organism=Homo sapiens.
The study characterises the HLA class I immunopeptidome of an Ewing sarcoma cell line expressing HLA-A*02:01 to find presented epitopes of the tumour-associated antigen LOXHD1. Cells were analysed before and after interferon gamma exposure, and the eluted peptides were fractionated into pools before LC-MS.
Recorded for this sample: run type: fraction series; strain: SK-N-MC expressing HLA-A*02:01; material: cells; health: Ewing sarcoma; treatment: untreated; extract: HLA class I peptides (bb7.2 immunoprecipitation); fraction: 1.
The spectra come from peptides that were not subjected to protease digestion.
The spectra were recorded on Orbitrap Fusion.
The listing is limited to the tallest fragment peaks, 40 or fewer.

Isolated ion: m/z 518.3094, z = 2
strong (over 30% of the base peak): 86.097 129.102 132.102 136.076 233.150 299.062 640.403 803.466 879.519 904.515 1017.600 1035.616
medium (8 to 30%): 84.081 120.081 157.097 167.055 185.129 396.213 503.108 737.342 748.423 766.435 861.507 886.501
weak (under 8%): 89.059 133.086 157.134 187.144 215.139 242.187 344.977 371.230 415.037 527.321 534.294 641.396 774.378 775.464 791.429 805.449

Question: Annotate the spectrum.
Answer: {"132.102": "y_1", "233.150": "y_2", "396.213": "y_3", "766.435": "y_6", "879.519": "y_7", "157.097": "b_2", "527.321": "b_5", "640.403": "b_6", "803.466": "b_7", "904.515": "b_8", "215.139": "y_2-H2O", "748.423": "y_6-H2O", "861.507": "y_7-H2O", "886.501": "b_8-H2O", "129.102": "a_2", "242.187": "a_3", "1035.616": "p", "371.230": "int. LKE", "534.294": "int. KELY", "84.081": "imm. K-NH3", "86.097": "imm. L/I", "136.076": "imm. Y"}

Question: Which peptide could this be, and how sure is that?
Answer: GVLKELYTL
Confidence: 0.99
Alternatives: -

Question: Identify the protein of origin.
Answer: Glycylpeptide N-tetradecanoyltransferase 1 (NMT1, P30419), residues 167 to 175.

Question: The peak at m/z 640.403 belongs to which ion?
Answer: The signal at m/z 640.403 is annotated b_6: the first 6 residues (GVLKEL), charge 1+.

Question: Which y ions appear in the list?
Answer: y1, y2, y3, y6 and y7.